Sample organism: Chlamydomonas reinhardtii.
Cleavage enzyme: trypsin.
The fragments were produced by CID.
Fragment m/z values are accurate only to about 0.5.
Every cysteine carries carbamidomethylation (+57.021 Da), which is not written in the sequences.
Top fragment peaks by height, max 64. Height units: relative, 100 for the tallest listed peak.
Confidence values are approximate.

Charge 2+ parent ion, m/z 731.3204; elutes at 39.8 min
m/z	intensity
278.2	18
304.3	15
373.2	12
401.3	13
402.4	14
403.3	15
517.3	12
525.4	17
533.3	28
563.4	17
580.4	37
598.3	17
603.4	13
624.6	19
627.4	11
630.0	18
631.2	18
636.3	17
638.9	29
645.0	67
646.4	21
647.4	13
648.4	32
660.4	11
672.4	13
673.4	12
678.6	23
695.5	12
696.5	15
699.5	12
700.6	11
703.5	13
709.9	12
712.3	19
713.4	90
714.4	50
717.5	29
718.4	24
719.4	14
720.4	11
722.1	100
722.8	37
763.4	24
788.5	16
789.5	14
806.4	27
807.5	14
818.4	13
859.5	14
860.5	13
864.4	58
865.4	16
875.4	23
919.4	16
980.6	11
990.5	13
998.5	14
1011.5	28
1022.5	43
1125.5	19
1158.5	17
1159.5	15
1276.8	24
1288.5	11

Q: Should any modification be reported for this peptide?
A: Yes (acetylation on the N-terminus).

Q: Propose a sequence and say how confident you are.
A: [+42.0106]-MYNFTDSKEER
Est. probability: 99%

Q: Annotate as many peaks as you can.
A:
304.3	y(2)
563.4	y(9)++
598.3	b(4)
645.0	y(10)++
648.4	y(5)
722.1	prec-H2O++
763.4	y(6)
864.4	y(7)
865.4	y(7) isotope
1011.5	y(8)
1125.5	y(9)
1158.5	b(9)
1159.5	b(9) isotope
1288.5	y(10)

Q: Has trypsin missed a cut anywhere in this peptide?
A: The sequence shows 1: after K8.

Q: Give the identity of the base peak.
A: Assignment for m/z 722.1: prec-H2O++, i.e. the whole peptide after loss of water.